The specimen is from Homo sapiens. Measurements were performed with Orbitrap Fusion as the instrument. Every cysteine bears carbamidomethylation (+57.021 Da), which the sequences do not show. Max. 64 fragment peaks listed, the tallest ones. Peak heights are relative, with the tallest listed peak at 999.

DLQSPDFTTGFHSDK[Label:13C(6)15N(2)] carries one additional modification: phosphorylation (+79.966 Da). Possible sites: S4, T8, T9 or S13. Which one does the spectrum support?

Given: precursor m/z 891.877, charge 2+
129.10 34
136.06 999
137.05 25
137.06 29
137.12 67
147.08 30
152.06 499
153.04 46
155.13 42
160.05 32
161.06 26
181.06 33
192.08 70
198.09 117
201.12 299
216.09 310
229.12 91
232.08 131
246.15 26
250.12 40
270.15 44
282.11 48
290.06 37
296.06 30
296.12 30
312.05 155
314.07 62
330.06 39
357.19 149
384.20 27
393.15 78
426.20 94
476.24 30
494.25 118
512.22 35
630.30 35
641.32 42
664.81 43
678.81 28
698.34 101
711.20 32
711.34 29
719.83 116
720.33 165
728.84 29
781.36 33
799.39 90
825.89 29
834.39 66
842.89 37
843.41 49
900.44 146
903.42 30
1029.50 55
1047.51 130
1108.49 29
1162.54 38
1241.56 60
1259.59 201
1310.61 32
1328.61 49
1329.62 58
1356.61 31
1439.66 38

Modified at S4: DLQS[Phospho]PDFTTGFHSDK[Label:13C(6)15N(2)]. The evidence from y8 at 900.44, y9 at 1047.51 and y11 at 1259.59 fits S4 and not T8. A fit to y8 at 900.44, y9 at 1047.51 and y11 at 1259.59 is obtained with S4 and not with T9. A fit to y8 at 900.44, y9 at 1047.51 and y11 at 1259.59 is obtained with S4 and not with S13.

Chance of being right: 99%
Annotated peaks:
137.12: y1-H2O
155.13: y1
201.12: a2
229.12: b2
270.15: y2
426.20: b4-H3PO4
476.24: y4-H2O
494.25: y4
630.30: y11(2+)
641.32: y5
664.81: b12-H3PO4(2+)
698.34: y6
728.84: y13-H3PO4(2+)
799.39: y7
842.89: parent-H3PO4(2+)
843.41: parent-H3PO4(2+) M+1
900.44: y8
1029.50: y9-H2O
1047.51: y9
1162.54: y10
1259.59: y11
1328.61: b12-H3PO4
1329.62: b12-H3PO4 M+1